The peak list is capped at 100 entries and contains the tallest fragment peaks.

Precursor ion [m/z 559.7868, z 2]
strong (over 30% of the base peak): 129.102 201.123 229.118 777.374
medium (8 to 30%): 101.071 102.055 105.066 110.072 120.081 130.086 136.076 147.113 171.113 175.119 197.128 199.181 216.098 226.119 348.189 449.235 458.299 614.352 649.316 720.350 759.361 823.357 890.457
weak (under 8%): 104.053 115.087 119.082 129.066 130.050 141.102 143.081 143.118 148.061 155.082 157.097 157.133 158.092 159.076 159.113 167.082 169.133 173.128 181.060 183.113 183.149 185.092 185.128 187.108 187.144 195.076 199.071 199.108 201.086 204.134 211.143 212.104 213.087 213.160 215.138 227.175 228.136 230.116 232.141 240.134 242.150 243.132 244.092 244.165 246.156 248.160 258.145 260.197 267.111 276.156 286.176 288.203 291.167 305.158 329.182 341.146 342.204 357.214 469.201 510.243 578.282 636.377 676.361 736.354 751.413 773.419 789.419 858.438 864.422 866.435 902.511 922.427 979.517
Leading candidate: DILGAAETGSGK
Match confidence: high, 99%
Other contenders: -
Elemental formula: C46H79N13O19 | Error: -2.2 ppm | Bond coverage: 10 of 11 | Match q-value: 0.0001 | From protein: ATP-dependent RNA helicase (cg9143, Q6NQY9) | Position in protein: 255-266 | Residues whose order the peaks leave open: D1-I2
Fragment ions: 201.123 [a2], 229.118 [b2], 129.102 [y1-H2O], 777.374 [y9], 147.113 [y1], 890.457 [y10], 102.055 [E immonium], 449.235 [y5], 759.361 [y9-H2O], 130.086 [y1-NH3], 649.316 [y7], 720.350 [y8], 348.189 [y4], 242.150 [int(LGA)], 578.282 [y6], 291.167 [y3], 187.108 [y2-NH3], 204.134 [y2], 342.204 [b3]

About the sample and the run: The sample comes from Drosophila melanogaster. Cleaved with trypsin. Spectra from Q Exactive, fragmentation method HCD.